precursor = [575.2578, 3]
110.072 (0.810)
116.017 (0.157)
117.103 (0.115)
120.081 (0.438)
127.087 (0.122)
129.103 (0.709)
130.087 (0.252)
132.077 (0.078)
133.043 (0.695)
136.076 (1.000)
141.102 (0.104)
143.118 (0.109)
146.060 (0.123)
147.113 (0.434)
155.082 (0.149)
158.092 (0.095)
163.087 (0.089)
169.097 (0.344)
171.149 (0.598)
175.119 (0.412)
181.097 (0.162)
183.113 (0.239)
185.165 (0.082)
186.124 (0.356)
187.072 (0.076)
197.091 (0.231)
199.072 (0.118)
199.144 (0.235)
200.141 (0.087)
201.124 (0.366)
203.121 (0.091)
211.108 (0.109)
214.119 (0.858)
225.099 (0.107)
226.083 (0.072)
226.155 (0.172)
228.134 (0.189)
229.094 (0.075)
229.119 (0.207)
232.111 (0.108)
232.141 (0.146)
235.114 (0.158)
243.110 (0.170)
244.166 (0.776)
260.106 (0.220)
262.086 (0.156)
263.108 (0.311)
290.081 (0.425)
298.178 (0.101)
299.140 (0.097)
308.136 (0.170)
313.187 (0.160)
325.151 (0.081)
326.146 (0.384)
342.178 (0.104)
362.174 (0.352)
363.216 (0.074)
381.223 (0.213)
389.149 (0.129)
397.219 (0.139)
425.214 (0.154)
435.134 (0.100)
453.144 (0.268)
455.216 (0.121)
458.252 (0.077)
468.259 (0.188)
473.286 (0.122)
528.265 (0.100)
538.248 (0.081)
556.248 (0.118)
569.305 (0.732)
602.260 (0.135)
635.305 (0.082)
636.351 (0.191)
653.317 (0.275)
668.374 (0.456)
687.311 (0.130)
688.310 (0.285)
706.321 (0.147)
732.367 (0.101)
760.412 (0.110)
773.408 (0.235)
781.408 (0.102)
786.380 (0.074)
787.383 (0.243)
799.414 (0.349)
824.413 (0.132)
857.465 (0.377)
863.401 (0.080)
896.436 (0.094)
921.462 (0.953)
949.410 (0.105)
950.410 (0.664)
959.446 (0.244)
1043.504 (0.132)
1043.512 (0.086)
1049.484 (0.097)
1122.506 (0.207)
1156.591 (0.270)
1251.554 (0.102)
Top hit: VNVC[Carbamidomethyl]EYC[Carbamidomethyl]MVTSHPK
Reliability: firm, 99%
Formula: C72H114N20O23S3
Calculated mass: 1722.7528 Da
Explained intensity: 44%
Bond coverage: 12 of 13
Protein's organism: Spodoptera frugiperda
Order taken from the database: V1-N2
What each peak is:
136.076  immonium Y
214.119  b2
110.072  immonium H
244.166  y2
569.305  y5
129.103  y1-H2O
133.043  immonium C(cam)
668.374  y6
147.113  y1
326.146  TSH internal
186.124  a2
799.414  y7
453.144  C[Carbamidomethyl]EY internal
130.087  y1-NH3
959.446  y8
197.091  b2-NH3
381.223  y3
1122.506  y9
468.259  y4
226.155  y2-H2O
308.136  TSH-H2O internal
313.187  b3
425.214  VTSH internal
602.260  b5
389.149  VC[Carbamidomethyl]E internal
781.408  y7-H2O
1251.554  y10
435.134  C[Carbamidomethyl]EY-H2O internal
363.216  y3-H2O

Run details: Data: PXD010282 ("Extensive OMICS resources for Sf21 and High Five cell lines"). The study covers Spodoptera frugiperda and Trichoplusia ni. Conditions of this sample: strain: Sf21; material: cells; extract: tryptic peptides, high pH reversed-phase prefractionated; method: MaxQuant Andromeda peak list, HCD FTMS. Proteins were digested with trypsin. Processing: isotope clusters collapsed and converted to charge 1; other peaks left as measured.